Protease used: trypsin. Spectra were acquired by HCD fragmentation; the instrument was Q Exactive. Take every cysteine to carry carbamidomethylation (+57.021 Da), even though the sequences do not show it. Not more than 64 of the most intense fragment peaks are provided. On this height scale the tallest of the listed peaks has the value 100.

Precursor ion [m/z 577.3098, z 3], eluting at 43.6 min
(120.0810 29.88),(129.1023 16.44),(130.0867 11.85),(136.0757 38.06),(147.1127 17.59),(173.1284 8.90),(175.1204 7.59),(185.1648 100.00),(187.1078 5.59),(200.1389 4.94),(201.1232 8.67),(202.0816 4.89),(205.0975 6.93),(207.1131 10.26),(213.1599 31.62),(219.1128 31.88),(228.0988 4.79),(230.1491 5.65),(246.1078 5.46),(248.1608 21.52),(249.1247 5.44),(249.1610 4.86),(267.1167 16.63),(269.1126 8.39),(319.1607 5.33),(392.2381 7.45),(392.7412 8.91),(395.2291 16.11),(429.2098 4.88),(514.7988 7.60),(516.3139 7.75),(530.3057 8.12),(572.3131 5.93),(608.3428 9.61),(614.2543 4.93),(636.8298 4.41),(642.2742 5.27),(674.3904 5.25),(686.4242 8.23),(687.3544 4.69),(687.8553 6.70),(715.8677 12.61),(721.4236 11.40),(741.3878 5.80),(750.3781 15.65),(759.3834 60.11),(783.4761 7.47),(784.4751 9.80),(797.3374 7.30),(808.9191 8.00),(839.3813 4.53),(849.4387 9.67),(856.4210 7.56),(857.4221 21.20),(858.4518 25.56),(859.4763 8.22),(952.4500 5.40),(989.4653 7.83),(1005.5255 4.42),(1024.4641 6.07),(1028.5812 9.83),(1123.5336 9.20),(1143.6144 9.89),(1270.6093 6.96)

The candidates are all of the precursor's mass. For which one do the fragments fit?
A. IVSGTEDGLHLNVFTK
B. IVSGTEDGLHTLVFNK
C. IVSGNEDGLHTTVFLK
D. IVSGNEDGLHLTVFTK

Candidate A. Matched b and y ions stand at 15 for A, 12 for B, 7 for C and 8 for D.

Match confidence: very high
Annotation: 147.1127 [y1], 248.1608 [y2], 395.2291 [y3], 608.3428 [y5], 721.4236 [y6], 1028.5812 [y9], 514.7988 [y9²⁺], 1143.6144 [y10], 572.3131 [y10²⁺], 636.8298 [y11²⁺], 687.3544 [y12²⁺], 715.8677 [y13²⁺], 759.3834 [y14²⁺], 808.9191 [y15²⁺], 213.1599 [b2], 129.1023 [y1-H2O], 130.0867 [y1-NH3], 230.1491 [y2-H2O], 750.3781 [y14-H2O²⁺], 185.1648 [a2], 187.1078 [int VS], 228.0988 [int SGT-H2O], 246.1078 [int SGT], 249.1247 [int FT], 120.0810 [immonium F], 687.8553 [y12²⁺ 13C]